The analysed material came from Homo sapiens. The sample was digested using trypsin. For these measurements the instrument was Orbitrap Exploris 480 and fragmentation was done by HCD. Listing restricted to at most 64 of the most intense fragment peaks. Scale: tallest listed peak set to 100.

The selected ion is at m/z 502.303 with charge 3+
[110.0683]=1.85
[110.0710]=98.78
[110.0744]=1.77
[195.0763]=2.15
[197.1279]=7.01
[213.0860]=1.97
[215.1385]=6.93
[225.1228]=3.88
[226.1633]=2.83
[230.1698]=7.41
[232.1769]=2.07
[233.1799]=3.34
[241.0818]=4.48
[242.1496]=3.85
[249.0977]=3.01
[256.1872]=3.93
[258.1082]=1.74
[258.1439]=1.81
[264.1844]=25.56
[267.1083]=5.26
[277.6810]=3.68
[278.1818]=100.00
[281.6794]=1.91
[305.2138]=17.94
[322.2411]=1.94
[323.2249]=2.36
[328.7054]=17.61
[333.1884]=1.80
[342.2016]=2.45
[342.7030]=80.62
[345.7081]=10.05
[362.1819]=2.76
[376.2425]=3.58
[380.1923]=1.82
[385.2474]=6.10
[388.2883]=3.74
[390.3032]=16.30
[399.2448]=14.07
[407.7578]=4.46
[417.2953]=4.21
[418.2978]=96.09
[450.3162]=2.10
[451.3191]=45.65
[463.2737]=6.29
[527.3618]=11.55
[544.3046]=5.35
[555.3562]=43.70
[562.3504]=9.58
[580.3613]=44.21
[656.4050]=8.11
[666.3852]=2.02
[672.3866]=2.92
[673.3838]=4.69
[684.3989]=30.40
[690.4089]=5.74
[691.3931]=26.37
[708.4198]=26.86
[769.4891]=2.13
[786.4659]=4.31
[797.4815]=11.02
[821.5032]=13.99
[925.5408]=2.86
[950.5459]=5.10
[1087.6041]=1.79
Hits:
  [TMTpro]-LHELQEK[TMTpro] - likely, 80%
Neutral mass: 1503.887 Da
Interpreted peaks:
ion	m/z
y1	451.3191
y1++	226.1633
y2	580.3613
y3	708.4198
y4	821.5032
y5	950.5459
y6	1087.6041
y6++	544.3046
b1	418.2978
b2	555.3562
b2++	278.1818
b3	684.3989
b3++	342.7030
b4	797.4815
b4++	399.2448
b5	925.5408
b5++	463.2737
y2-H2O	562.3504
y2-H2O++	281.6794
y3-H2O	690.4089
y3-NH3	691.3931
y3-H2O++	345.7081
b3-H2O	666.3852
a1	390.3032
a2	527.3618
a3	656.4050
a4	769.4891
int(LQ)	242.1496
int(HE-H2O)	249.0977
int(QE)	258.1082
int(HE)	267.1083
int(HEL-H2O)	362.1819
int(HEL)	380.1923
H immonium	110.0710
cleaved tag	305.2138